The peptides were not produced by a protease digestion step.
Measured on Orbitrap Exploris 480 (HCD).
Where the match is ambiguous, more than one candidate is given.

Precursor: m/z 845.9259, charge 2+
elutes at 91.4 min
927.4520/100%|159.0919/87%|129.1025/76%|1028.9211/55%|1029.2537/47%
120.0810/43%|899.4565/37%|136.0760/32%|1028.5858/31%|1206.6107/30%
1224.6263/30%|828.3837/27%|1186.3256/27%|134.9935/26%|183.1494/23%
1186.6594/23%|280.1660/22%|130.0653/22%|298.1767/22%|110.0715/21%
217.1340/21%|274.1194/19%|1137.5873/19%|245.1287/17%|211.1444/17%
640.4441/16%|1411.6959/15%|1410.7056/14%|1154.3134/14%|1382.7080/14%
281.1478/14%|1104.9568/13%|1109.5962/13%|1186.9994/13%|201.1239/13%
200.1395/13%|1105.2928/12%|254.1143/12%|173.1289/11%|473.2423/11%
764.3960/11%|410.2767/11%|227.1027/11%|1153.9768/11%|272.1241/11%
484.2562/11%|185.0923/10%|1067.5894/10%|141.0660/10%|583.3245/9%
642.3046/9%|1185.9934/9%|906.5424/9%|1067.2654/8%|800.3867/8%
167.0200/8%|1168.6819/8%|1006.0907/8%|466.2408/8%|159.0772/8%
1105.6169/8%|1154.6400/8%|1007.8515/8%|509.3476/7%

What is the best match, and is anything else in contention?
RMEPQWVPISWVY
Certainty: almost certain, 99%

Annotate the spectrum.
| m/z | ion |
|---|---|
| 136.0760 | Imm-Y |
| 159.0919 | Imm-W |
| 280.1660 | PIS-H2O internal |
| 281.1478 | y2 |
| 298.1767 | PIS internal |
| 484.2562 | PISW internal |
| 583.3245 | PISWV internal |
| 642.3046 | b5 |
| 764.3960 | y6 |
| 800.3867 | a6 |
| 828.3837 | b6 |
| 899.4565 | a7 |
| 927.4520 | b7 |
| 1109.5962 | a9 |
| 1137.5873 | b9 |
| 1206.6107 | b10-H2O |
| 1224.6263 | b10 |
| 1382.7080 | a11 |
| 1410.7056 | b11 |